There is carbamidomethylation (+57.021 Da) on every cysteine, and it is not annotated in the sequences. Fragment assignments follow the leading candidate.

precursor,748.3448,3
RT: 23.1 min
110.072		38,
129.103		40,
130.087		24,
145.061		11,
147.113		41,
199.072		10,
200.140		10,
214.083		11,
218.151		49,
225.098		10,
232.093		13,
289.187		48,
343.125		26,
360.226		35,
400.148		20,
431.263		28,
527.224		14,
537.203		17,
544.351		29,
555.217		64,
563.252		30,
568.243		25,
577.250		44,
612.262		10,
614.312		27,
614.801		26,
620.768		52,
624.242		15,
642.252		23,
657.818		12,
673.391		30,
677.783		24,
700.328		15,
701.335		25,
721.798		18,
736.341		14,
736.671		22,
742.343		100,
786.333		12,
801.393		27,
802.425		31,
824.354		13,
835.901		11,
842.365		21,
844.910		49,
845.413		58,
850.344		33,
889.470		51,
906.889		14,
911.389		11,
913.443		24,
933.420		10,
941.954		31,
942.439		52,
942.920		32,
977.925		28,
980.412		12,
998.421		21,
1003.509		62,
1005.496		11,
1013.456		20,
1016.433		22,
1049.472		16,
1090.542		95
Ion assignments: 147.113 (y1+ +K); 218.151 (y2+ +A); 289.187 (y3+ +A); 360.226 (y4+ +A); 431.263 (y5+ +A); 544.351 (y6+ +L); 673.391 (y7+ +E); 802.425 (y8+ +E); 889.470 (y9+ +S); 1003.509 (y10+ +N); 1090.542 (y11+ +S); 614.312 (y12++ +H); 657.818 (y13++ +S); 701.335 (y14++ +S); 801.393 (y16++ +SL); 844.910 (y17++ +S); 913.443 (y18++ +H); 941.954 (y19++ +G); 700.328 (y21+++ +SE); 145.061 (b2+ +SG); 232.093 (b3+ +S); 555.217 (b6+ +EGH); 642.252 (b7+ +S); 842.365 (b9+ +SL); 1016.433 (b11+ +SS); 577.250 (b12++ +H); 620.768 (b13++ +S); 677.783 (b14++ +N); 850.344 (b17++ +SEE); 906.889 (b18++ +L); 977.925 (b20++ +AA); 1013.456 (b21++ +A); 129.103 (y1-H2O+); 130.087 (y1-NH3+); 200.140 (y2-H2O+); 835.901 (y17-H2O++); 214.083 (b3-H2O+); 343.125 (b4-H2O+); 400.148 (b5-H2O+); 537.203 (b6-H2O+); 624.242 (b7-H2O+); 824.354 (b9-H2O+); 911.389 (b10-H2O+); 998.421 (b11-H2O+); 568.243 (b12-H2O++); 527.224 (a6+); 742.343 (parent-H2O+++); 225.098 (HS internal); 110.072 (immonium H); 845.413 (y17++ 13C)
Leading candidate: SGSEGHSSLSSHSNSEELAAAAK 99%
Chemical formula: C89H143N29O39
Monoisotopic mass: 2242.0098 Da
Explained intensity: 85%
Bond coverage: 20 of 22

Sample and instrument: Species: Homo sapiens. Ions fragmented via HCD.